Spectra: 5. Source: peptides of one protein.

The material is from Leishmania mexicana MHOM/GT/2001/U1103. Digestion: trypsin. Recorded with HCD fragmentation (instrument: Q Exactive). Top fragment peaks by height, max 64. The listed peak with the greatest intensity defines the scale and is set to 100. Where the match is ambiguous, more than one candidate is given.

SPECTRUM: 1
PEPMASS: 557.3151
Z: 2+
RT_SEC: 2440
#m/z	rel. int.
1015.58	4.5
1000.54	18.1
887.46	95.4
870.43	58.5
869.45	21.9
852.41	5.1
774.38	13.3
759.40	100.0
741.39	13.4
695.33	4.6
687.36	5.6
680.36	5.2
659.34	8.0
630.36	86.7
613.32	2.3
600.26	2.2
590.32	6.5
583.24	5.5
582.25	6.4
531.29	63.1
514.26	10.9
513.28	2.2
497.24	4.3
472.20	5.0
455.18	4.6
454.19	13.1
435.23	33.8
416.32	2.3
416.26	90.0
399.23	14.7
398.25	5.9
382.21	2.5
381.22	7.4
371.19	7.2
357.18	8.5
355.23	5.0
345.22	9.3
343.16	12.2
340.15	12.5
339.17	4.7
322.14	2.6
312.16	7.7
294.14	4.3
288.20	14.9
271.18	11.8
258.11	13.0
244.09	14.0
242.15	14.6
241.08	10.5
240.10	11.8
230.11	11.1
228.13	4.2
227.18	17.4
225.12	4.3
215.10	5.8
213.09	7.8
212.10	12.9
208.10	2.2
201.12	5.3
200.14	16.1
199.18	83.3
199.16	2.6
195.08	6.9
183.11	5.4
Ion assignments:
| m/z | ion |
|---|---|
| 759.40 | y6 |
| 887.46 | y7 |
| 416.26 | y3 |
| 630.36 | y5 |
| 199.18 | a2 |
| 531.29 | y4 |
| 870.43 | y7-NH3 |
| 435.23 | y7-H2O++ |
| 869.45 | y7-H2O |
| 1000.54 | y8 |
| 227.18 | b2 |
| 288.20 | y2 |
| 399.23 | y3-NH3 |
| 242.15 | int LQ |
| 244.09 | int DQ |
| 741.39 | y6-H2O |
| 258.11 | int QE |
| 343.16 | int VDQ |
| 240.10 | int QE-H2O |
| 271.18 | y2-NH3 |
| 230.11 | int QE-CO |
| 514.26 | y4-NH3 |
| 357.18 | int QEV |
| 371.19 | int LQE |
| 398.25 | y3-H2O |
| 215.10 | int VD |
| 680.36 | b6-H2O |
| 355.23 | b3 |
| 472.20 | int QEVD |
| 339.17 | int QEV-H2O |
| 613.32 | y5-NH3 |
| 513.28 | y4-H2O |
Peptide call: LLQEVDQLR
Certainty: almost certain

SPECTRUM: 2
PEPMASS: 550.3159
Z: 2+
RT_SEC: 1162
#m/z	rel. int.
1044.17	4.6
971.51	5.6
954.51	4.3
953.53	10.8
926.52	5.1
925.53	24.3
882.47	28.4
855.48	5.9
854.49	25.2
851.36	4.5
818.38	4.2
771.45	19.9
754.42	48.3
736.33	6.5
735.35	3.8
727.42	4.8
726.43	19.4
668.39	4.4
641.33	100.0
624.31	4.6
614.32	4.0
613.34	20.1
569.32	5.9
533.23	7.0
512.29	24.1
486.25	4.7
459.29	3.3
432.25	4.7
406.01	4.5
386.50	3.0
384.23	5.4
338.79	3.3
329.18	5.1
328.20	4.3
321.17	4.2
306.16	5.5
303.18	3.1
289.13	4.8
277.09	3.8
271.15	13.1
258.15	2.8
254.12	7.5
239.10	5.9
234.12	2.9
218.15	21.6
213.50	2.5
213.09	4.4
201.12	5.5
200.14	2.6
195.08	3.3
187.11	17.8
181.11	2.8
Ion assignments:
| m/z | ion |
|---|---|
| 641.33 | b5 |
| 754.42 | b6 |
| 882.47 | b7 |
| 854.49 | a7 |
| 925.53 | a8 |
| 512.29 | b4 |
| 218.15 | y2 |
| 613.34 | a5 |
| 726.43 | a6 |
| 271.15 | b2 |
| 953.53 | b8 |
| 254.12 | b2-NH3 |
| 201.12 | y2-NH3 |
| 384.23 | b3 |
| 329.18 | y3-NH3 |
| 624.31 | b5-NH3 |
| 328.20 | y3-H2O |
| 321.17 | b5++ |
| 459.29 | y4 |
| 200.14 | y2-H2O |
Peptide call: NRIQELQAK
Certainty: almost certain

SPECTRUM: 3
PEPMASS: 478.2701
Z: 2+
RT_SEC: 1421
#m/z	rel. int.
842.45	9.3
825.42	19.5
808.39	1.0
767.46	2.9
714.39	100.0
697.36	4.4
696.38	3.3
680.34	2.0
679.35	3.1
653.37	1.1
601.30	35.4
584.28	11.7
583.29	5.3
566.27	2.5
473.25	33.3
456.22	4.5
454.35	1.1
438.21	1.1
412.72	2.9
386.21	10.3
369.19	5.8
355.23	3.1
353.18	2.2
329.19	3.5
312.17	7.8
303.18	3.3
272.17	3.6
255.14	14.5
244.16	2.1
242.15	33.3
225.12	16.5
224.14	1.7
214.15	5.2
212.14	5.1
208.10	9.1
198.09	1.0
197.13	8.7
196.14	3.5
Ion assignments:
| m/z | ion |
|---|---|
| 714.39 | y7 |
| 601.30 | y6 |
| 242.15 | b2 |
| 473.25 | y5 |
| 825.42 | y8-NH3 |
| 225.12 | b2-NH3 |
| 255.14 | y2-NH3 |
| 584.28 | y6-NH3 |
| 386.21 | y4 |
| 842.45 | y8 |
| 312.17 | y3-NH3 |
| 369.19 | y4-NH3 |
| 583.29 | y6-H2O |
| 214.15 | a2 |
| 456.22 | y5-NH3 |
| 697.36 | y7-NH3 |
| 272.17 | y2 |
| 329.19 | y3 |
| 696.38 | y7-H2O |
| 355.23 | b3 |
| 412.72 | y8-H2O++ |
| 224.14 | b2-H2O |
Peptide call: LQLQSGGPR
Certainty: almost certain

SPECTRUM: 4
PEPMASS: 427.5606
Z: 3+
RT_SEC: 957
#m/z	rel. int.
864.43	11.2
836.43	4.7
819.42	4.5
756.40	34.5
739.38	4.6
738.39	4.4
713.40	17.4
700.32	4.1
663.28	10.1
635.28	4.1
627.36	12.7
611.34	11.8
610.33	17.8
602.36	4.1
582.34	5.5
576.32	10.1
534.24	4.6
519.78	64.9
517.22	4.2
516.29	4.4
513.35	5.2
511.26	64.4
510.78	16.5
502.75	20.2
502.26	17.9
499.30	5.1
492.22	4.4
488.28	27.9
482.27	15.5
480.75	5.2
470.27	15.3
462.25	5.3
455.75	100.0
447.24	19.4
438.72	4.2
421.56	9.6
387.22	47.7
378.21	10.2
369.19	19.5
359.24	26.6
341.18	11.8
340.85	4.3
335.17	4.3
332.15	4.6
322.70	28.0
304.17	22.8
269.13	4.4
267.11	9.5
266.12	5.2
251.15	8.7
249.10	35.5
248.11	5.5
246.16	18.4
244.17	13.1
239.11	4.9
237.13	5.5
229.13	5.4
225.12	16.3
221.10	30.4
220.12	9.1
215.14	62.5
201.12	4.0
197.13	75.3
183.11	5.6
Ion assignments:
| m/z | ion |
|---|---|
| 455.75 | y7++ |
| 519.78 | y8++ |
| 511.26 | y8-NH3++ |
| 215.14 | a2 |
| 387.22 | y6++ |
| 249.10 | int HE-H2O |
| 756.40 | y6-NH3 |
| 322.70 | y5++ |
| 488.28 | y4 |
| 359.24 | y3 |
| 304.17 | y7+++ |
| 447.24 | y7-NH3++ |
| 246.16 | y2 |
| 510.78 | y8-H2O++ |
| 225.12 | b2-H2O |
| 470.27 | y4-H2O |
| 627.36 | y5-NH3 |
| 378.21 | y6-H2O++ |
| 576.32 | y9++ |
| 421.56 | precursor-H2O+++ |
| 267.11 | int HE |
| 229.13 | y2-NH3 |
| 266.12 | int QH |
| 239.11 | int HE-CO |
Peptide call: ELQHERELAR
Certainty: almost certain

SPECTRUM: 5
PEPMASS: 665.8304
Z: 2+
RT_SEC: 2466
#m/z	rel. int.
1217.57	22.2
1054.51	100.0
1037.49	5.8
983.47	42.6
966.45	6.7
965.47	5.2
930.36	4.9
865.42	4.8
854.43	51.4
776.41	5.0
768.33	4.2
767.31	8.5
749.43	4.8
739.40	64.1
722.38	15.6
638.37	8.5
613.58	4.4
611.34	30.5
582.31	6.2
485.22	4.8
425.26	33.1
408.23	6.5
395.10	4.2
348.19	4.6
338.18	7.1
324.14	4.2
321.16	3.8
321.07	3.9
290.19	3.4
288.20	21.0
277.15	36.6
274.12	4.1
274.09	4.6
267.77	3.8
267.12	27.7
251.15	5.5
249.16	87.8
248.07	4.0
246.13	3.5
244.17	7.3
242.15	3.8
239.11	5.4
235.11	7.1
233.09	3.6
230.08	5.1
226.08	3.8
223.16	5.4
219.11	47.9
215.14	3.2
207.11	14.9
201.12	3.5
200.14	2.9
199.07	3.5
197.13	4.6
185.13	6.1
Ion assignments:
| m/z | ion |
|---|---|
| 1054.51 | y8 |
| 249.16 | a2 |
| 739.40 | y5 |
| 854.43 | y6 |
| 983.47 | y7 |
| 277.15 | b2 |
| 425.26 | y3 |
| 611.34 | y4 |
| 1217.57 | y9 |
| 288.20 | y2 |
| 722.38 | y5-NH3 |
| 207.11 | int YA-CO |
| 235.11 | int YA |
| 966.45 | y7-NH3 |
| 408.23 | y3-NH3 |
| 1037.49 | y8-NH3 |
| 251.15 | int HI |
| 223.16 | int HI-CO |
| 348.19 | b3 |
| 324.14 | int WH |
Peptide call: LYAEDQWHIR
Certainty: almost certain

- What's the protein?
  Uncharacterized protein (LMXM_07_0960, E9ALB3).

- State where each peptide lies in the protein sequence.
  LYAEDQWHIR (96-105), ELQHERELAR (179-188), LLQEVDQLR (293-301), LQLQSGGPR (302-310), NRIQELQAK (580-588).

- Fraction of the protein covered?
  Coverage by residue: 47 of 1155 (4%).